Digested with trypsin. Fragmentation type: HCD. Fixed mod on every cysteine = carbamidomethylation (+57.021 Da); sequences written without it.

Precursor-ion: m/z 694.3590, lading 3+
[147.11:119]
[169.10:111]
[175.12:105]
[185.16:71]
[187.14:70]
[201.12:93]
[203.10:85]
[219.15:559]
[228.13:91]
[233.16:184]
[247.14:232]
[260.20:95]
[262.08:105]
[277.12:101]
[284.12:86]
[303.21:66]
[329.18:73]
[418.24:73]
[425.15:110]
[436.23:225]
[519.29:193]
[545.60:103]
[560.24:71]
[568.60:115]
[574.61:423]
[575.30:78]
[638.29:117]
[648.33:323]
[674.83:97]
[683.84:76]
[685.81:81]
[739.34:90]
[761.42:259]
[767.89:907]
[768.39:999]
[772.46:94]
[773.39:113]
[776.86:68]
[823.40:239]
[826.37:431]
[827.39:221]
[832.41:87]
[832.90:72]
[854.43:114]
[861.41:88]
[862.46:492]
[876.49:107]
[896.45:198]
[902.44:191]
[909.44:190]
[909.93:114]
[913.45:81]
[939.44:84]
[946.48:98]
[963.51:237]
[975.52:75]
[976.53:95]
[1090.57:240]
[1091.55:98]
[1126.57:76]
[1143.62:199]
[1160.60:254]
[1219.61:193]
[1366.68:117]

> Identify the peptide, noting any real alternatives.
(+43.01)-FVKEPAFEDITLESERK - 0.99

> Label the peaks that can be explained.
147.11 [y1]; 303.21 [y2]; 418.24 [b3]; 519.29 [y4]; 648.33 [y5]; 674.83 [y11-18(2+)]; 683.84 [y11(2+)]; 761.42 [y6]; 767.89 [y13(2+)]; 768.39 [y13(2+)+i]; 773.39 [b13-17(2+)]; 823.40 [y14-18(2+)]; 832.41 [y14(2+)]; 862.46 [b7]; 896.45 [y15(2+)]; 1090.57 [y9]; 1219.61 [b10]; 1366.68 [y11]

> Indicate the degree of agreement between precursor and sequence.
m/z calculated: 694.3565. Resulting error: +3.6 ppm.

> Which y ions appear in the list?
y1, y2, y4, y5, y6, y9, y11, y13, y14 and y15.